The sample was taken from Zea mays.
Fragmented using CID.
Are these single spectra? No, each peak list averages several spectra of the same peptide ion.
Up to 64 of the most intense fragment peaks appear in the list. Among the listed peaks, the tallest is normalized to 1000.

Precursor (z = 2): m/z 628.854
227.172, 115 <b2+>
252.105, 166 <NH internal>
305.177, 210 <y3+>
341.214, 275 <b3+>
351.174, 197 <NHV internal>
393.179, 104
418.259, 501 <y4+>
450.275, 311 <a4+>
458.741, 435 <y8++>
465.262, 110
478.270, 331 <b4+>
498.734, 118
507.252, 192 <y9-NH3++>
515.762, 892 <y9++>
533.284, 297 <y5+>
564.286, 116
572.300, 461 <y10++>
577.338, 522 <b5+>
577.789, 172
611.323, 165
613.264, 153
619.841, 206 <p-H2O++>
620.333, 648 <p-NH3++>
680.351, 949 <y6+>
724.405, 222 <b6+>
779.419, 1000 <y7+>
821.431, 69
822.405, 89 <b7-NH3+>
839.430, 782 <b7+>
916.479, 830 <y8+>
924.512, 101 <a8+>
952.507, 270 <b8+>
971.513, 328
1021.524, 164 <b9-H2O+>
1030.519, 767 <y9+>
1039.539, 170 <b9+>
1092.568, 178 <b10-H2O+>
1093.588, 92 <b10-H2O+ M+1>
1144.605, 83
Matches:
- LLNHVFDLSAK: 99%
Mods: none
Formula: C58H93N15O16
Share of listed intensity explained: 89%
Bonds covered: 9 of 10
Order not fixed by the main ion series: A10-K11